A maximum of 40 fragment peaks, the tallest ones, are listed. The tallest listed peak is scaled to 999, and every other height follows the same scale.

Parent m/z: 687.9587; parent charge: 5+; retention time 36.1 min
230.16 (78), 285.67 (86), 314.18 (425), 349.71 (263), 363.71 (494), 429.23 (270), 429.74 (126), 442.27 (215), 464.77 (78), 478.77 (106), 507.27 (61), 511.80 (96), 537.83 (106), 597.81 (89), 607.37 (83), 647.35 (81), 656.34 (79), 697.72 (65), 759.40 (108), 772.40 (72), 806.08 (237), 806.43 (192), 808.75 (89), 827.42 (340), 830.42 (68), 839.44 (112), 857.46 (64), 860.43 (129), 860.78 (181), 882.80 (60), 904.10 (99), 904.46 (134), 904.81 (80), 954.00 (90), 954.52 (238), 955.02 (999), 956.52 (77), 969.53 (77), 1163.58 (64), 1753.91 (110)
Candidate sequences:
1. [TMTpro]-HQGVMVGM[Oxidation]GQK[TMTpro]DSYVGDEAQSK[TMTpro]R: 99%
Chemical formula: C127[13C]21H242N36[15N]6O46S2
Calculated mass: 3434.7856 Da
Matched intensity: 45%
Neutral mass: 3434.757 Da
Ions assigned: b4++ = 363.71; b3++ = 314.18; y17+++ = 827.42; b5++ = 429.23; b1 = 442.27; y18+++ = 860.43; b5-H2O = 839.44; y15+++ = 759.40; b6++ = 478.77; y6++ = 511.80; y8++ = 597.81; b2++ = 285.67; y9++ = 647.35; b6 = 956.52; y11++ = 772.40; y13+++ = 697.72; b5 = 857.46; b7++ = 507.27

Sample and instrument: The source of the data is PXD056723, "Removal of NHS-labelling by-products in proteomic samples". Species in the dataset: Homo sapiens and Bos taurus. Sample details: strain: Expi293; material: cell line tryptic peptides; treatment: Tris quench. The protease used was trypsin. Acquisition details: instrument Orbitrap Ascend, fragmentation HCD.